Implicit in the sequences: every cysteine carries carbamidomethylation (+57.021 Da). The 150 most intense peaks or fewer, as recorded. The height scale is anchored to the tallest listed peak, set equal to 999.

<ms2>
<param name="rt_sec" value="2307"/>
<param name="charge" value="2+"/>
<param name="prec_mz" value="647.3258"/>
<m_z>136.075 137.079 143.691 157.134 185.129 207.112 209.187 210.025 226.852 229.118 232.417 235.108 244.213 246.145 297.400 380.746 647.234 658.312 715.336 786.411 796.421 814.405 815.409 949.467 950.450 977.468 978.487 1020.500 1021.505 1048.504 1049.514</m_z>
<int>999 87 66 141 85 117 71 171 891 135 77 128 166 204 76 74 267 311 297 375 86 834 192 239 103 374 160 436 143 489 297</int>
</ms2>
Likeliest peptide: LRSEGDGVYALN (very likely, 90%)
Elemental formula: C55H88N16O20
Monoisotopic mass: 1292.6361 Da
Precursor error: +0.7 ppm
Matched intensity: 66%
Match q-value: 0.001
Organism: Equus caballus
Observed mass: 1292.637 Da
Ions assigned:
y2	246.145
b6	658.312
b7	715.336
b8	814.405
b9	977.468
b10	1048.504
y2-NH3	229.118
a8	786.411
a9	949.467
int(AL-CO)	157.134
int(AL)	185.129
int(YA-CO)	207.112
int(YA)	235.108
Y immonium	136.075
Y immonium iso1	137.079
b8 iso1	815.409
b10 iso1	1049.514

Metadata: Derived from Equus caballus. Sample conditions: health: non-pregnant; time: day 14 post-ovulation. Digestion of the proteins employed trypsin. Precursor fragmentation: HCD.